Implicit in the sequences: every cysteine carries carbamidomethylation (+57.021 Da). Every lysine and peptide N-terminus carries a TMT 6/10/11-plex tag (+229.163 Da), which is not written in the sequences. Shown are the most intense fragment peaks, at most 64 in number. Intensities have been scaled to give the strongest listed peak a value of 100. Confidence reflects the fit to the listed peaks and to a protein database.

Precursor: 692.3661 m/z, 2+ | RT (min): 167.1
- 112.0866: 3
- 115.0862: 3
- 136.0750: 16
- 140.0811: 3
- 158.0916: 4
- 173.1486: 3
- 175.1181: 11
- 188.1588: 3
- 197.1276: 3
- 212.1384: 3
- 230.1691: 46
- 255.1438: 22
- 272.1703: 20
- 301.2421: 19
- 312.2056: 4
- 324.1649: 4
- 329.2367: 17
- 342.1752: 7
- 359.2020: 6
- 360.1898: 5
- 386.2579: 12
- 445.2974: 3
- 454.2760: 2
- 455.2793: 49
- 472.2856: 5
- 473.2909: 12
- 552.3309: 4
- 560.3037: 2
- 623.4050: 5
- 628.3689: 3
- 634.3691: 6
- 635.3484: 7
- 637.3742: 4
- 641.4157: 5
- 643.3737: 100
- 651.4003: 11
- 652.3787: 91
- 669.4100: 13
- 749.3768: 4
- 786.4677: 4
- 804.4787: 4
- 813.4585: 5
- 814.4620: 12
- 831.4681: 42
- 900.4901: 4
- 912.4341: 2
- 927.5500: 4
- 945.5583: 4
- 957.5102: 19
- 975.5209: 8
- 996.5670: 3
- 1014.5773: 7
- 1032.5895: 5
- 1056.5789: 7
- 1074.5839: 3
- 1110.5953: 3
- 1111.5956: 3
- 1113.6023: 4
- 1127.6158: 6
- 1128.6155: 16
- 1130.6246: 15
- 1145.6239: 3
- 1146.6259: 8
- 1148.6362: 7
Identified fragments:
- 175.1181: y1+
- 272.1703: y2+
- 359.2020: y3+
- 472.2856: y4+
- 635.3484: y5+
- 831.4681: y7+
- 329.2367: b1+
- 386.2579: b2+
- 749.3768: b5+
- 912.4341: b6+
- 158.0916: y1-NH3+
- 255.1438: y2-NH3+
- 342.1752: y3-NH3+
- 454.2760: y4-H2O+
- 813.4585: y7-H2O+
- 900.4901: y8-H3PO4+
- 957.5102: y9-H3PO4+
- 455.2793: b3-H3PO4+
- 552.3309: b4-H3PO4+
- 651.4003: b5-H3PO4+
- 814.4620: b6-H3PO4+
- 927.5500: b7-H3PO4+
- 1014.5773: b8-H3PO4+
- 301.2421: a1+
- 643.3737: p-H3PO4++
- 197.1276: int PV
- 360.1898: int PVY
- 560.3037: int PVYLS
- 112.0866: R-NH3 immonium
- 136.0750: Y immonium
- 230.1691: whole tag
Best hit: VGS(+79.97)PVYLSPR
Est. probability: 99%
Not ruled out: -
Elemental formula: C57[13C]4H100N14[15N]O19P | Calculated mass: 1382.7162 Da | Share of listed intensity explained: 64% | Bond coverage: 8 of 9 | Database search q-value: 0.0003 | Protein match: Uncharacterized protein (CHLRE_07g325751v5, A0A2K3DJH0) | Protein positions: 285-294 | Measured neutral mass: 1382.718 Da | Residues whose order the peaks leave open: P4-V5

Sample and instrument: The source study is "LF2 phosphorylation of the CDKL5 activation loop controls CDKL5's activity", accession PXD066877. Species: Chlamydomonas reinhardtii. Recorded for this sample: method: TMT 6-plex, Q Exactive Plus. Protease: trypsin. Fragmentation was done with HCD.